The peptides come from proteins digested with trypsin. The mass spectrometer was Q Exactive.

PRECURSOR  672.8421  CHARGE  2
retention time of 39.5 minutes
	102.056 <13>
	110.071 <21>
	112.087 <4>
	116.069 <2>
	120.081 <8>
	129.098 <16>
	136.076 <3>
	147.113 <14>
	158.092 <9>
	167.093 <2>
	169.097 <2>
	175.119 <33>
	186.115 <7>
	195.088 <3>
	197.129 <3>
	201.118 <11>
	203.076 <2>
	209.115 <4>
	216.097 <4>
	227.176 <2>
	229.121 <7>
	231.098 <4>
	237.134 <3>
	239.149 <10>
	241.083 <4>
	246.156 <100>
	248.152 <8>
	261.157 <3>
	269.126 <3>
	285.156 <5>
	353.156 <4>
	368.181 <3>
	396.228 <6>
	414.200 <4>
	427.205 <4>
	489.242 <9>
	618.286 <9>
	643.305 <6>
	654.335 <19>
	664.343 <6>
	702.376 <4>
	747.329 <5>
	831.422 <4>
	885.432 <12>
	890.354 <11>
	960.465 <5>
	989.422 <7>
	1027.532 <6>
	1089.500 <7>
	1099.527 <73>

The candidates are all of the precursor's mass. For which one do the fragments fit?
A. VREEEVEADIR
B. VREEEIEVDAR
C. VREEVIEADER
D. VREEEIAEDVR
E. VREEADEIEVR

B, i.e. VREEEIEVDAR. The matched b and y ions number 6 for A, 9 for B, 4 for C, 6 for D and 4 for E.

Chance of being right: 0.99
Fragment annotation: 102.06 immonium E | 112.09 immonium R-17 | 158.09 y1-17 | 175.12 y1 | 229.12 internal-EV | 239.15 b2-17 | 246.16 y2 | 643.31 b5 | 702.38 y6 | 831.42 y7 | 885.43 b7 | 960.47 y8 | 1089.50 y9 | 1099.53 b9